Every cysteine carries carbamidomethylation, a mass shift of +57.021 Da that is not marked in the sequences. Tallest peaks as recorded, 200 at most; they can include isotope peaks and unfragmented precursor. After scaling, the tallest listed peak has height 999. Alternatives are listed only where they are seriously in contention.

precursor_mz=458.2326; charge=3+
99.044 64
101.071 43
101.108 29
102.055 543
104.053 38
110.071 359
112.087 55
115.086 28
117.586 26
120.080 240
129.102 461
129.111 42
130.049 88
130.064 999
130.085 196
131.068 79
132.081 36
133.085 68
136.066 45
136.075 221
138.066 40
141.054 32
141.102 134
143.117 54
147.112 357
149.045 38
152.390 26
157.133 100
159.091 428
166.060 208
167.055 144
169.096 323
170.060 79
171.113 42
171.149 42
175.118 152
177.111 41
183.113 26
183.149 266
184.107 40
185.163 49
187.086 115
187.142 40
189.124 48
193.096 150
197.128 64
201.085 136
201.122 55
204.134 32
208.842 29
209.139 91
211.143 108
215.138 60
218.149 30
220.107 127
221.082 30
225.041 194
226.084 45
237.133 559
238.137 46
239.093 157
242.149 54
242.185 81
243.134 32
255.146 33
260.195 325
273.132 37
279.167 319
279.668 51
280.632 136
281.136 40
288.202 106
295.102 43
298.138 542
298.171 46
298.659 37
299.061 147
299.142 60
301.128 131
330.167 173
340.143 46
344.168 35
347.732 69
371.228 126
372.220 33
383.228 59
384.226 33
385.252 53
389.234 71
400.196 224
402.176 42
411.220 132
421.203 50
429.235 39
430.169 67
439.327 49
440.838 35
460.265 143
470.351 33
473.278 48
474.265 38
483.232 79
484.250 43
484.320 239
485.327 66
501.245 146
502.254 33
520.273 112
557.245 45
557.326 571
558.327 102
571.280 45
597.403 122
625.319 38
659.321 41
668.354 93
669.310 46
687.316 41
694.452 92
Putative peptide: VHYTWEPAELK
Match confidence: 99%
Monoisotopic mass: 1371.6823 Da | Precursor error: -4.6 ppm | Bond coverage: 8 of 10 | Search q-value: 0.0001 | Species: Nitrospira moscoviensis | Measured neutral mass: 1371.676 Da | Order not shown by the fragments: V1-H2, P7-A8
Ion assignments:
147.112 → y1
260.195 → y2
389.234 → y3
557.326 → y5
279.167 → y5++
237.133 → b2
400.196 → b3
501.245 → b4
687.316 → b5
344.168 → b5++
557.245 → b9++
129.102 → y1-H2O
130.085 → y1-NH3
242.185 → y2-H2O
371.228 → y3-H2O
668.354 → y6-H2O
483.232 → b4-H2O
669.310 → b5-H2O
209.139 → a2
298.138 → EPA internal
402.176 → HYT internal
411.220 → PAEL internal
101.108 → imm. K
102.055 → imm. E
110.071 → imm. H
136.075 → imm. Y
159.091 → imm. W
238.137 → b2 M+1
279.668 → y5++ M+1
558.327 → y5 M+1

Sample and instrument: The biological material was derived from Nitrospira moscoviensis. Recorded for this sample: run type: fraction series; strain: M-1; genome: NZ_CP011801.1; material: cells; medium: NOB mineral salts medium with nitrite; setting: membrane bioreactor, steady state; extract: soluble protein fraction, high pH reversed-phase fractionated; fraction: high pH fraction 4. Enzyme used for proteolysis: trypsin. Instrument = Q Exactive.